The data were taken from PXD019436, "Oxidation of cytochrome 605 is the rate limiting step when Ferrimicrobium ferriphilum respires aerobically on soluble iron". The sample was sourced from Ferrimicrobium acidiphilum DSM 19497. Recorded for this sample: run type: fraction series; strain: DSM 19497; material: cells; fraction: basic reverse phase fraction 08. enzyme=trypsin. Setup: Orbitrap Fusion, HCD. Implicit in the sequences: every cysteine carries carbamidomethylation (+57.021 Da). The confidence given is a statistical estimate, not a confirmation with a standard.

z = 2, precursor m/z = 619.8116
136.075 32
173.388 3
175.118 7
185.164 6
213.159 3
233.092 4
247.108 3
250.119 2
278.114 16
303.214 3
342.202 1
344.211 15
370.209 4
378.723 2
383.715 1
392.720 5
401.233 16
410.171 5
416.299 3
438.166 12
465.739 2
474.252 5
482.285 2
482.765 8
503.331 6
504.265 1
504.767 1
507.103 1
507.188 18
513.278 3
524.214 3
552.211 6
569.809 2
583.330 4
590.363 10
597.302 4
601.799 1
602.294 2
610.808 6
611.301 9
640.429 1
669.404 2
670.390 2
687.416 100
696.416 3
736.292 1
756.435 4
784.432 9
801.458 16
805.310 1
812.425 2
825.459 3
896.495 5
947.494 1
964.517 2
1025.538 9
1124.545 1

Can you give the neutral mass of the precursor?
Using (m/z − 1.00728) × 2, the mass is 1237.609 Da.

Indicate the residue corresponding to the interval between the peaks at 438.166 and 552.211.
Spacing 114.045 -> asparagine (N), residue mass 114.043.

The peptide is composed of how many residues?
It has 10 residues.

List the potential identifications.
1) [-17.0265]-QYYNPSSLKR | 99%

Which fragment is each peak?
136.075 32 Y immonium
173.388 3 n/a
175.118 7 y1
185.164 6 n/a
213.159 3 n/a
233.092 4 n/a
247.108 3 a2
250.119 2 internal-YN-CO
278.114 16 internal-YN
303.214 3 y2
342.202 1 n/a
344.211 15 y6++
370.209 4 n/a
378.723 2 n/a
383.715 1 n/a
392.720 5 y7-NH3++
401.233 16 y7++
410.171 5 a3
416.299 3 y3
438.166 12 b3
465.739 2 n/a
474.252 5 y8-NH3++
482.285 2 n/a
482.765 8 y8++
503.331 6 y4
504.265 1 n/a
504.767 1 n/a
507.103 1 n/a
507.188 18 n/a
513.278 3 n/a
524.214 3 a4
552.211 6 b4
569.809 2 n/a
583.330 4 n/a
590.363 10 y5
597.302 4 n/a
601.799 1 n/a
602.294 2 n/a
610.808 6 precursor-H2O++
611.301 9 precursor-NH3++
640.429 1 n/a
669.404 2 y6-H2O
670.390 2 y6-NH3
687.416 100 y6
696.416 3 n/a
736.292 1 b6
756.435 4 n/a
784.432 9 y7-NH3
801.458 16 y7
805.310 1 b7-H2O
812.425 2 n/a
825.459 3 n/a
896.495 5 n/a
947.494 1 y8-NH3
964.517 2 y8
1025.538 9 n/a
1124.545 1 n/a

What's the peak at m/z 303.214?
Peak m/z 303.214 -> y2: the last 2 residues (KR), charge 1+.